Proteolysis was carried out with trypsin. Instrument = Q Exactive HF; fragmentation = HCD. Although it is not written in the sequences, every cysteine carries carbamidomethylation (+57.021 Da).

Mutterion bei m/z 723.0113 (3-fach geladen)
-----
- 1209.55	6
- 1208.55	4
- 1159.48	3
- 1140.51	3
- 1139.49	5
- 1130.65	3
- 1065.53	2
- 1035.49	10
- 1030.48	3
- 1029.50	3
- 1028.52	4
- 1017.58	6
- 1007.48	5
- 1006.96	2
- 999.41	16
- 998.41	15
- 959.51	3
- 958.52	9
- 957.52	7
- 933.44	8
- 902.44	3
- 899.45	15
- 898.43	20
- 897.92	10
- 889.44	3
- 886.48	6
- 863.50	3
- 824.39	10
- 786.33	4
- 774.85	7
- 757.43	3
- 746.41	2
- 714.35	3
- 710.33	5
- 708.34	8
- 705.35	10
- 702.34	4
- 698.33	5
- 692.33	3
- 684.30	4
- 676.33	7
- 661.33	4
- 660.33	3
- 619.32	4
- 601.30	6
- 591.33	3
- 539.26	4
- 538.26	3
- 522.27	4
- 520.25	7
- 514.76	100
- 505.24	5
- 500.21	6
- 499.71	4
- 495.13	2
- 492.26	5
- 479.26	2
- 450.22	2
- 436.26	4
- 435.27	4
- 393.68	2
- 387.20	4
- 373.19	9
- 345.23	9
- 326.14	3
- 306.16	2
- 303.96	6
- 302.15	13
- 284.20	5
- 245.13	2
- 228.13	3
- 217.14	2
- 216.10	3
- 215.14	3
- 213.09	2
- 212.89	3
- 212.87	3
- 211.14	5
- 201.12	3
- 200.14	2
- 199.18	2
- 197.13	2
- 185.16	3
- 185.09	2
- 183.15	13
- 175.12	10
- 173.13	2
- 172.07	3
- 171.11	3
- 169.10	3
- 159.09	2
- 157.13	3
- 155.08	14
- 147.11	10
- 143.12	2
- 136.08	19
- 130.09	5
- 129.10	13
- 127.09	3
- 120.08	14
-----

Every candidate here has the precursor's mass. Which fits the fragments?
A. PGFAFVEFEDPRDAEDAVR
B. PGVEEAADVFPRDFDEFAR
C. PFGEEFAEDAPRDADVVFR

Choose A, PGFAFVEFEDPRDAEDAVR.

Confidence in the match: confident
Interpreted peaks: 175.12 [y1+], 345.23 [y3+], 660.33 [y6+], 1028.52 [y9+], 514.76 [y9++], 710.33 [y12++], 774.85 [y13++], 824.39 [y14++], 897.92 [y15++], 933.44 [y16++], 1006.96 [y17++], 1035.49 [y18++], 155.08 [b2+], 302.15 [b3+], 373.19 [b4+], 520.25 [b5+], 619.32 [b6+], 1139.49 [b10+], 601.30 [b6-H2O+], 127.09 [a2+], 492.26 [a5+], 591.33 [a6+], 684.30 [int PRDAED], 120.08 [imm. F]